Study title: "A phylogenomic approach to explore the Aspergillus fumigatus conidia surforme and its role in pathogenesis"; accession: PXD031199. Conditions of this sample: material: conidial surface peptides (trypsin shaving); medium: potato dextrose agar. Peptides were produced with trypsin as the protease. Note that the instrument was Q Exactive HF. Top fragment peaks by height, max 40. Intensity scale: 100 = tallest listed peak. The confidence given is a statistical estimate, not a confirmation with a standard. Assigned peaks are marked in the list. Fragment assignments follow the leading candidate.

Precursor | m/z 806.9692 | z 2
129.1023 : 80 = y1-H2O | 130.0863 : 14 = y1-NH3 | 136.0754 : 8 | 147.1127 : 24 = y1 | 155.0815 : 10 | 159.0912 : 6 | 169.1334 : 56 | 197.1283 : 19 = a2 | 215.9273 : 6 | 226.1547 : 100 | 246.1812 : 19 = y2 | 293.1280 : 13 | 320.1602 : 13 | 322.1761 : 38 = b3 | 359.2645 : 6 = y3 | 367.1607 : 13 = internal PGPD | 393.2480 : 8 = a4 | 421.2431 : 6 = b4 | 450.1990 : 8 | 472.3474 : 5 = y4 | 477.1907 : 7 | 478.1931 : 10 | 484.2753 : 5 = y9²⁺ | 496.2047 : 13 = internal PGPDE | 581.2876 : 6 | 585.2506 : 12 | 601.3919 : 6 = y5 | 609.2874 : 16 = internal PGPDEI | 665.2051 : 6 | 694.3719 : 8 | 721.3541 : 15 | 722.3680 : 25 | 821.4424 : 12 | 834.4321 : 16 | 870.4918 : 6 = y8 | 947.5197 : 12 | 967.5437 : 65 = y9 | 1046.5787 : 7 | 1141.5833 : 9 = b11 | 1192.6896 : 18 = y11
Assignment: [Gln->pyro-Glu]-QIPVPKPGPDEILVK
Confidence in the match: secure, 99%
Calculated mass: 1611.9236 Da
Error: +0.2 ppm
Explained intensity: 51%
Precursor neutral mass: 1611.924 Da